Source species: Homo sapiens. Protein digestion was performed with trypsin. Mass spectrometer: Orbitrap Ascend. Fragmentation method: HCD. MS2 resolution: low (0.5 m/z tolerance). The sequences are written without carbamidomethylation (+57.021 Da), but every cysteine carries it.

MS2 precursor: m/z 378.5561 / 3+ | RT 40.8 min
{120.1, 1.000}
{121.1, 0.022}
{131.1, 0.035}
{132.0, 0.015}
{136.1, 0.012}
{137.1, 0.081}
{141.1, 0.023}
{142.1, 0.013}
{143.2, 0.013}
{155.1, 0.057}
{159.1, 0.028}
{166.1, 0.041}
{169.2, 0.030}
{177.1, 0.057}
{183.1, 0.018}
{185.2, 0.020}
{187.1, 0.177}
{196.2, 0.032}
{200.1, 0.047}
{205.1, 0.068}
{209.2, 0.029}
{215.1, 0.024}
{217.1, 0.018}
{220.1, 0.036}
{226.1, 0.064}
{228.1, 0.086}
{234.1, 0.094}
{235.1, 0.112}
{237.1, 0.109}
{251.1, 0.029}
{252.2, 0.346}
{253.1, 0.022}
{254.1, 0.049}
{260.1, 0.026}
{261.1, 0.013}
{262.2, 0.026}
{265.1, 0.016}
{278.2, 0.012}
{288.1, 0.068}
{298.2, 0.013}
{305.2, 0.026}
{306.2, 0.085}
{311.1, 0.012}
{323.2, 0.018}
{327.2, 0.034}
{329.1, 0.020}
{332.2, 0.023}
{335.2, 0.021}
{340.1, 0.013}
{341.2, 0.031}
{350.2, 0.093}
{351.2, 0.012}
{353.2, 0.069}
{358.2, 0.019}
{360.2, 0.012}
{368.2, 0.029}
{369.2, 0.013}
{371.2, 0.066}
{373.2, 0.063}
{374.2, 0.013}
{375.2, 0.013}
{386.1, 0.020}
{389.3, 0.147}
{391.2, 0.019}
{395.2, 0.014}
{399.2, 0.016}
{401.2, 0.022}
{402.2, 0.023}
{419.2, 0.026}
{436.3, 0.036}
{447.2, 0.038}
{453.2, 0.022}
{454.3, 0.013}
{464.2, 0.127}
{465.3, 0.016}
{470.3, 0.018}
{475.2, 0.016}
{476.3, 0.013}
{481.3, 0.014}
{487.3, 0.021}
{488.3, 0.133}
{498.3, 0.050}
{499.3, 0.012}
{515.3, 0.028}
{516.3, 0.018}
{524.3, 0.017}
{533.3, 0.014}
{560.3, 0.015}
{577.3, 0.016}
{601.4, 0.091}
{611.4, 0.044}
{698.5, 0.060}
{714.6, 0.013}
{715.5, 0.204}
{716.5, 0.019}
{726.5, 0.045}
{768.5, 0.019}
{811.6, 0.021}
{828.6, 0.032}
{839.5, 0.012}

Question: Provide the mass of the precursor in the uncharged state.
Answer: It is 1132.646 Da, since (m/z − 1.00728) × 3 gives that value.

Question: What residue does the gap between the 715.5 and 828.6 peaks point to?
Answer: The difference is 113.1, which corresponds to leucine or isoleucine (L/I), residue mass 113.1.

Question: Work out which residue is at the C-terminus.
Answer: The residue is lysine (K).

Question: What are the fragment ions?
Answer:
155.1 y1
252.2 y2
389.3 y3
488.3 y4
601.4 y5
715.5 y6
828.6 y7
205.1 b2
306.2 b3
419.2 b4
137.1 y1-H2O
234.1 y2-H2O
235.1 y2-NH3
371.2 y3-H2O
187.1 b2-H2O
288.1 b3-H2O
401.2 b4-H2O
515.3 b5-H2O
177.1 a2
120.1 immonium F
716.5 y6 isotope

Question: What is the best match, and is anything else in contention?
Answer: FGTINIVHPK[Label:13C(6)15N(2)] - 99%

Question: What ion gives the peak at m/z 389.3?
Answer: m/z 389.3 is due to y3, that is, the last 3 residues (HPK), charge 1+.

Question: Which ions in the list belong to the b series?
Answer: b2, b3 and b4.

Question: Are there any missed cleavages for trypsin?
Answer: No missed cleavages.

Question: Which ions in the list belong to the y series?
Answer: y1, y2, y3, y4, y5, y6 and y7.